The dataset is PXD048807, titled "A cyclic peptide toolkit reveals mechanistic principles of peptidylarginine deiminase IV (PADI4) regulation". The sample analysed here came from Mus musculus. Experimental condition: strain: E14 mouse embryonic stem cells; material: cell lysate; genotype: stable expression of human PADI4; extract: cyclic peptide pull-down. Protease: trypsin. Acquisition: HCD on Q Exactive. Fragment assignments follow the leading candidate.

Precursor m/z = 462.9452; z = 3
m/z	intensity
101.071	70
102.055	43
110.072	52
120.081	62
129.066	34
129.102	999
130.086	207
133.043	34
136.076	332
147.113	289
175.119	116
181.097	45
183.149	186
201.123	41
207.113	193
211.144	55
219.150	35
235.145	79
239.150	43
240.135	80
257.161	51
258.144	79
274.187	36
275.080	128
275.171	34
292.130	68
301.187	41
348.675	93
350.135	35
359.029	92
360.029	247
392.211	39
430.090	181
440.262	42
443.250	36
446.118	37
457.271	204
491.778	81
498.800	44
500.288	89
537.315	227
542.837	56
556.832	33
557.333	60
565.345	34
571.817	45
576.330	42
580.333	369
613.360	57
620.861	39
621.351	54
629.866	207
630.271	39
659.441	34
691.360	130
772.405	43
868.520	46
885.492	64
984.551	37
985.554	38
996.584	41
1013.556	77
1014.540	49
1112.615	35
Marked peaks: 101.07 imm(Q), 129.10 y1-H2O, 130.09 y1-NH3, 136.08 imm(Y), 147.11 y1, 211.14 b2-NH3, 257.16 y2-H2O, 258.14 y2-NH3, 275.17 y2, 457.27 p-NH3+++, 491.78 b8-NH3++, 498.80 y8++, 500.29 b8++, 556.83 b9++, 571.82 y9-NH3++, 580.33 y9++, 613.36 y5, 620.86 b10++, 621.35 y10-NH3++, 629.87 y10++, 996.58 y8
Matches:
1. KVYQVRPQLQK: 0.99
Chemical formula: C63H107N19O16; Calculated mass: 1385.8143 Da; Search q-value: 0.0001; Protein: E3 ubiquitin/ISG15 ligase TRIM25 (Trim25, Q61510); Residues: 55-65; Measured neutral mass: 1385.814 Da; Order not shown by the fragments: Q4-R6, P7-Q8